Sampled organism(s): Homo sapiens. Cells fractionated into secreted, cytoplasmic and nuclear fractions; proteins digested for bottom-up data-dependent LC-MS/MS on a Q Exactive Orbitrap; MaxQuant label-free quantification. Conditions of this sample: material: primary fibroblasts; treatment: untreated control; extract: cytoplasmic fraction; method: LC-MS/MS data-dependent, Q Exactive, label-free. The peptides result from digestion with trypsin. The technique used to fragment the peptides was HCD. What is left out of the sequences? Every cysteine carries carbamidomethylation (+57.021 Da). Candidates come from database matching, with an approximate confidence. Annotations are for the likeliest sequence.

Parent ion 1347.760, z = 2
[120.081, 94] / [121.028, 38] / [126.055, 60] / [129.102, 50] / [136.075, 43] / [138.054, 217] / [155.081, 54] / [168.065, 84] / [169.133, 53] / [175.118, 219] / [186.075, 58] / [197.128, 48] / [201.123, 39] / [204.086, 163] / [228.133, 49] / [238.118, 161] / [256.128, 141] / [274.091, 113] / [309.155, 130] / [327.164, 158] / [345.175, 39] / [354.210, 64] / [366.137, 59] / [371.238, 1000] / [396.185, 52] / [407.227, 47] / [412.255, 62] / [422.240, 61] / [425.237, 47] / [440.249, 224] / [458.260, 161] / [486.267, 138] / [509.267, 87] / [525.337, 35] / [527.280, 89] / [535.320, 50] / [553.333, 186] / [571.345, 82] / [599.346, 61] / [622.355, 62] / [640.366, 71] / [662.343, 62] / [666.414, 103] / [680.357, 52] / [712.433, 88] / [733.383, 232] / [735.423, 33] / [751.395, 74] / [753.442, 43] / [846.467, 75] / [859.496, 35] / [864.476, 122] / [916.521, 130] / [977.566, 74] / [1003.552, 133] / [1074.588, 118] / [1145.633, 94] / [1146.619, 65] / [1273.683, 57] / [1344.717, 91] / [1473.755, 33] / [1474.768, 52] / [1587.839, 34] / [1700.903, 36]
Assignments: y(1)+ +R = 175.118, y(3)+ +PV = 371.238, y(4)+ +D = 486.267, y(5)+ +L = 599.346, y(6)+ +L = 712.433, y(7)+ +F = 859.496, y(8)+ +G = 916.521, y(9)+ +S = 1003.552, y(10)+ +A = 1074.588, y(11)+ +A = 1145.633, y(12)+ +Q = 1273.683, y(13)+ +A = 1344.717, y(14)+ +E = 1473.755, y(3)-NH3+ = 354.210, b(4)-H2O+ = 425.237, b(7)-H2O+ = 680.357, b(8)-H2O+ = 751.395, b(9)-H2O+ = 864.476, b(10)-H2O+ = 977.566, PG internal = 155.081, PV-CO internal = 169.133, PV internal = 197.128, LS internal = 201.123, PGT-H2O internal = 238.118, PGT internal = 256.128, PGTA internal = 327.164, PGTAL internal = 440.249, PGTALI internal = 553.333, F immonium = 120.081, y(14)+ isotope = 1474.768
Sequence: Q[Deamidated]LLSPGTALILLEAQAASGFLLDPVR
Conf.: 98%
Runners-up: n/a
Monoisotopic mass: 2693.5004 Da
Matched intensity: 59%
Backbone bonds with an ion: 13 of 25
Organism: Homo sapiens
Neutral mass: 2693.505 Da